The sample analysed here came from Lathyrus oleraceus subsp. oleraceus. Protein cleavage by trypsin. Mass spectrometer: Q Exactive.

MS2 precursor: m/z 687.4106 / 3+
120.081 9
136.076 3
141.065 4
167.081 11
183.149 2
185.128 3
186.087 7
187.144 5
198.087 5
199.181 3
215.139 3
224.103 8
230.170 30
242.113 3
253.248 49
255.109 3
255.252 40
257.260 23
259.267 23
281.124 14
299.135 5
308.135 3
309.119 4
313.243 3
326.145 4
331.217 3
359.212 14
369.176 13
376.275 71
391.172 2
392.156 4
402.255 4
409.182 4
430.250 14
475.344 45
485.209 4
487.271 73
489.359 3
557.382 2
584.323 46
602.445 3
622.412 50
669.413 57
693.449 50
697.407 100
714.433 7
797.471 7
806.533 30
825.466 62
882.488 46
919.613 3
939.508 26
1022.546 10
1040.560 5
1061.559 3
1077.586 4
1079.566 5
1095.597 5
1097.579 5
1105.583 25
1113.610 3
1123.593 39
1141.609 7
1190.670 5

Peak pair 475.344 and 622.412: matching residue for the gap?
Gap of 147.068 observed, consistent with residue mass 147.068 for phenylalanine (F).

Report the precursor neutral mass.
Evaluating 3 × (m/z − 1.00728) gives 2059.210 Da.

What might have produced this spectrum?
[TMT6plex]-EAGPIQGGTTIIAFVK[TMT6plex] - confident, 99%

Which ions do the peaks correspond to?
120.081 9 immonium F
136.076 3 ?
141.065 4 ?
167.081 11 ?
183.149 2 ?
185.128 3 int IA
186.087 7 int QG
187.144 5 int TI-CO
198.087 5 ?
199.181 3 ?
215.139 3 int TI
224.103 8 ?
230.170 30 cleaved tag
242.113 3 ?
253.248 49 ?
255.109 3 ?
255.252 40 ?
257.260 23 ?
259.267 23 ?
281.124 14 ?
299.135 5 ?
308.135 3 ?
309.119 4 ?
313.243 3 ?
326.145 4 ?
331.217 3 a1
359.212 14 b1
369.176 13 ?
376.275 71 y1
391.172 2 ?
392.156 4 ?
402.255 4 a2
409.182 4 ?
430.250 14 b2
475.344 45 y2
485.209 4 ?
487.271 73 b3
489.359 3 ?
557.382 2 ?
584.323 46 b4
602.445 3 ?
622.412 50 y3
669.413 57 a5
693.449 50 y4
697.407 100 b5
714.433 7 ?
797.471 7 a6
806.533 30 y5
825.466 62 b6
882.488 46 b7
919.613 3 y6
939.508 26 b8
1022.546 10 b9-H2O
1040.560 5 b9
1061.559 3 ?
1077.586 4 ?
1079.566 5 ?
1095.597 5 ?
1097.579 5 ?
1105.583 25 ?
1113.610 3 a10
1123.593 39 b10-H2O
1141.609 7 b10
1190.670 5 ?

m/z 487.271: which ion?
Peak m/z 487.271 -> b3: the first 3 residues (EAG), charge 1+.

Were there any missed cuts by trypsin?
Missed cleavages: none.

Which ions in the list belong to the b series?
b1, b2, b3, b4, b5, b6, b7, b8, b9 and b10.